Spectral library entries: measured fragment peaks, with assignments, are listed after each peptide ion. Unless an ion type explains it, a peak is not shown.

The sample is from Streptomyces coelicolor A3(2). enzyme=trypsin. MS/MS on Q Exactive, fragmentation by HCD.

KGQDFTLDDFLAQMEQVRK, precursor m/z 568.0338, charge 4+
101.07	9	imm(Q)
120.08	100	imm(F)
129.10	15	y1-H2O
130.09	6	y1-NH3
147.11	4	y1
200.10	8	internal AQ
203.06	5	internal DD-CO
231.06	7	internal DD
233.16	7	internal FL-CO
235.11	18	internal DF-CO
261.16	4	internal FL
263.10	7	internal DF
303.21	7	y2
314.18	6	b3
344.14	4	internal LDD
378.13	12	internal DDF
429.21	14	b4
491.21	4	internal LDDF
495.26	7	y8++
530.33	8	y4
551.80	5	y9++
576.28	7	b5
659.30	10	b6-H2O
659.38	10	y5
677.32	11	b6
790.41	23	b7
901.45	6	y7-NH3
918.47	14	y7
972.48	5	y8-NH3
989.51	24	y8
1102.58	6	y9
P(correct): 99%